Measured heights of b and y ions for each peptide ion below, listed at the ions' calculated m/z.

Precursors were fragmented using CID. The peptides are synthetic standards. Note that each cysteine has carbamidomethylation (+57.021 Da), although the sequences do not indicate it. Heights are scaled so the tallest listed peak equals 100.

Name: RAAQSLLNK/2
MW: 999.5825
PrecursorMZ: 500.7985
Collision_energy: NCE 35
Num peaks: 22
147.113 4 y1
214.124 1 b4++
228.146 4 b2
244.166 16 y4++
257.640 1 b5++
261.156 31 y2
287.682 1 y5++
299.183 3 b3
314.182 2 b6++
370.724 2 b7++
374.240 13 y3
387.229 1 y7++
427.241 11 b4
487.324 3 y4
514.273 14 b5
574.356 4 y5
627.357 57 b6
702.414 1 y6
740.441 100 b7
773.452 2 y7
844.489 4 y8
854.484 39 b8

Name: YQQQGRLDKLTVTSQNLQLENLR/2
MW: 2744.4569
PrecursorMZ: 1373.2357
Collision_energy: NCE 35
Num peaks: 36
402.246 2 y3
420.188 1 b3
531.289 1 y4
548.246 1 b4
605.268 1 b5
644.373 1 y5
658.352 1 y11++
666.357 1 b11++
707.886 1 y12++
761.369 6 b6
766.415 1 b13++
772.431 1 y6
814.952 1 y14++
874.453 3 b7
885.515 3 y7
930.982 1 b16++
936.513 1 y16++
987.524 1 b17++
989.480 100 b8
999.558 4 y8
1051.553 1 b18++
1071.105 2 y18++
1099.616 6 y19++
1108.095 1 b19++
1117.575 6 b9
1127.617 3 y9
1163.646 2 y20++
1172.616 1 b20++
1214.649 6 y10
1227.675 4 y21++
1229.638 2 b21++
1230.659 4 b10
1286.180 5 b22++
1291.704 1 y22++
1315.696 10 y11
1331.707 1 b11

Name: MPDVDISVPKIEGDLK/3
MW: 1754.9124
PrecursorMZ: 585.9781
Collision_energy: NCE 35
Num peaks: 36
188.116 1 y3++
229.101 1 b2
260.197 17 y2
337.690 1 y6++
344.127 1 b3
375.224 1 y3
401.737 1 y7++
432.245 1 y4
443.196 2 b4
450.263 7 y8++
499.798 2 y9++
541.781 2 b10++
543.314 17 y10++
558.223 7 b5
561.288 1 y5
598.323 1 b11++
599.856 6 y11++
657.369 7 y12++
662.844 1 b12++
671.307 3 b6
674.372 2 y6
691.355 1 b13++
706.903 7 y13++
748.869 46 b14++
758.339 1 b7
764.417 27 y14++
802.467 1 y7
805.411 1 b15++
812.943 100 y15++
857.407 5 b8
899.520 4 y8
998.588 1 y9
1082.555 1 b10
1085.620 1 y10
1195.639 1 b11
1198.704 1 y11